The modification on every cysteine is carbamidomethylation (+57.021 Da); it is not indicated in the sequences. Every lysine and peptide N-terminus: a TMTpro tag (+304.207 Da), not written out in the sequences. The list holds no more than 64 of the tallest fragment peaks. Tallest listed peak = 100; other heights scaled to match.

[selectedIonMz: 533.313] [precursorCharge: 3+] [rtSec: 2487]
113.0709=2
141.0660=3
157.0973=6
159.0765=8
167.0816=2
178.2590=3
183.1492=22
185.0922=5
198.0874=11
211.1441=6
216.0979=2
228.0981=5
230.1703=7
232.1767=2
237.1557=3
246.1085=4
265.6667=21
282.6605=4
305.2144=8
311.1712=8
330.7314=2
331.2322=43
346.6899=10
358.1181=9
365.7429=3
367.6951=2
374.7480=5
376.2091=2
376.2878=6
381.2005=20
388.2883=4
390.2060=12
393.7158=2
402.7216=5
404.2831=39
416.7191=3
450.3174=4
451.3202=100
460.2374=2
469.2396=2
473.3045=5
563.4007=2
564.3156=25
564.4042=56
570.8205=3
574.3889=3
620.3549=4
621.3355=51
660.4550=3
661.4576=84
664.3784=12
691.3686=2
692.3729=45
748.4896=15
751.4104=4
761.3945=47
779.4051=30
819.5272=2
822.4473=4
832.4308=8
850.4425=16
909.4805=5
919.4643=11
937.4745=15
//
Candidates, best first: {"VCGASASPLK": "99%"}
Chemical formula: C57[13C]14H122N14[15N]4O20S; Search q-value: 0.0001; From protein: Myomesin 2 (Myom2, Q14BI5)
Assignments:
mz,ion
141.0660,AS-18 internal
157.0973,SP-28 internal
159.0765,AS internal
167.0816,SP-18 internal
183.1492,PL-28 internal
185.0922,SP internal
198.0874,GAS-18 internal
211.1441,PL internal
216.0979,GAS internal
228.0981,SAS-18 internal
246.1085,SAS internal
305.2144,tag ion
331.2322,y3^2+
365.7429,y4-18^2+
374.7480,y4^2+
376.2878,a1
404.2831,b1
451.3202,y1
564.3156,b2
564.4042,y2
621.3355,b3
661.4576,y3
664.3784,a4
692.3729,b4
748.4896,y4
751.4104,a5
761.3945,b5-18
779.4051,b5
819.5272,y5
822.4473,a6
832.4308,b6-18
850.4425,b6
909.4805,a7
919.4643,b7-18
937.4745,b7

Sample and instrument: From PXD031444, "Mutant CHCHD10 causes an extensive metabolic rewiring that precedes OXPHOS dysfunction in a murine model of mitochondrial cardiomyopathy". In terms of species, the sample is from Mus musculus. Sample conditions: material: heart. The proteins underwent trypsin digestion. Fragmentation: HCD; instrument: Orbitrap Fusion Lumos.